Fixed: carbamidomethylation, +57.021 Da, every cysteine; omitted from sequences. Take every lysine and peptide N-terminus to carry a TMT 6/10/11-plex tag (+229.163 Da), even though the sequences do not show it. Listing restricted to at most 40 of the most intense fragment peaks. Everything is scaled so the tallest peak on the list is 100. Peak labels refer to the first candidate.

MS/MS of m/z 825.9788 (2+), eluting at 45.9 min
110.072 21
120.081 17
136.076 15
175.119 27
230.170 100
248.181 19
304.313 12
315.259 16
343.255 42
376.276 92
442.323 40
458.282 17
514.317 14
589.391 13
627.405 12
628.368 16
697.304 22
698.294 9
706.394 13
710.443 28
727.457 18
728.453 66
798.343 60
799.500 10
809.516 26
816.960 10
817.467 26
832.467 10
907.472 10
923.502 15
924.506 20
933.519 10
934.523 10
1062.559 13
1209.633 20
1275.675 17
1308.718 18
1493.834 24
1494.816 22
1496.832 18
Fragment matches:
mz,ion
376.276,y1 +K
706.394,y4 +NTD
933.519,y6 +NL
1062.559,y7 +E
1209.633,y8 +F
343.255,b1 +L
442.323,b2 +V
589.391,b3 +F
1275.675,b9
315.259,a1
817.467,prec-NH3 2+
120.081,imm F
230.170,tag ion
934.523,y6 isotope
Matches:
1. LVFENLNTDK, probability 99%
Modifications: only the fixed ones; Formula: C69[13C]8H125N15[15N]2O22; Theoretical neutral mass: 1649.9394 Da; Matched intensity: 44%; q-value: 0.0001; Organism: Rattus norvegicus; Measured neutral mass: 1649.943 Da

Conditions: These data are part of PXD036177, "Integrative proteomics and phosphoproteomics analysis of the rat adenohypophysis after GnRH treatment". The sample derives from Rattus norvegicus. Sample conditions: material: adenohypophysis; multiplexed conditions: negative control and GnRH (gonadorelin) treated. The sample was digested using trypsin. The instrument was Q Exactive HF, and the fragmentation method was HCD.